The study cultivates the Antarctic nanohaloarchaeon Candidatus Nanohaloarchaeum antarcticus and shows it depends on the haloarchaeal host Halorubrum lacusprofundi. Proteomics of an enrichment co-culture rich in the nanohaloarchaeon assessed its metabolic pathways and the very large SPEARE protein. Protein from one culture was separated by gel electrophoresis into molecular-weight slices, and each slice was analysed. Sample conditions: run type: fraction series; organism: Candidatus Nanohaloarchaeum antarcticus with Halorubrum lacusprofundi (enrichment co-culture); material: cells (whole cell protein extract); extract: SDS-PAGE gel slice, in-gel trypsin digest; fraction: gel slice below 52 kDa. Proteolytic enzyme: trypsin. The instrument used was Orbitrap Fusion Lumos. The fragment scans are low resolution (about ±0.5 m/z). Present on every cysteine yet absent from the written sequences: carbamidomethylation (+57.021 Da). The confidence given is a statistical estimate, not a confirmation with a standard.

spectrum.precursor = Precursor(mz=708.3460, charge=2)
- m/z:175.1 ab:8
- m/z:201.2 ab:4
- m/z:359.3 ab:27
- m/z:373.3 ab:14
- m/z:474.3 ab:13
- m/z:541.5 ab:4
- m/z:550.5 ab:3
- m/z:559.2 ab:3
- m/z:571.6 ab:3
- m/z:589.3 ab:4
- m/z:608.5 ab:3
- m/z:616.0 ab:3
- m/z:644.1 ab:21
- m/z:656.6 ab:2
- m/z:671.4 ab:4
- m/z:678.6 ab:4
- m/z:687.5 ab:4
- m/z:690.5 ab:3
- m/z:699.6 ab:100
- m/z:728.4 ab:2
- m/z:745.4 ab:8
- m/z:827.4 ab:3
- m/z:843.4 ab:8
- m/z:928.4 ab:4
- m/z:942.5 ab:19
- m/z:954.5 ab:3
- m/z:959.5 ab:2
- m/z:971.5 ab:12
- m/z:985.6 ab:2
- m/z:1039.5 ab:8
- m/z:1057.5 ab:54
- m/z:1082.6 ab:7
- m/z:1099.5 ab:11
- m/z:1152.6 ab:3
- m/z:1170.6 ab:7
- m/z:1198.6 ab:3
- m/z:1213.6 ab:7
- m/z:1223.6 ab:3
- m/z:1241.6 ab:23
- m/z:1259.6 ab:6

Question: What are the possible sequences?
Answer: EAVQQDRDDLAR
ID confidence: 0.99

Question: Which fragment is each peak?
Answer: 175.1 y1, 201.2 b2, 359.3 y3, 373.3 y6++, 474.3 y4, 589.3 y5, 608.5 y10++, 644.1 y11++, 671.4 b6, 699.6 prec-H2O++, 728.4 y6-NH3, 745.4 y6, 827.4 b7, 843.4 y7-NH3, 942.5 b8, 971.5 y8-NH3, 1039.5 b9-H2O, 1057.5 b9, 1099.5 y9-NH3, 1152.6 b10-H2O, 1170.6 b10, 1198.6 y10-NH3, 1213.6 a11, 1223.6 b11-H2O, 1241.6 b11

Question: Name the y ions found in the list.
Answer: y1, y3, y4, y5, y6, y10 and y11.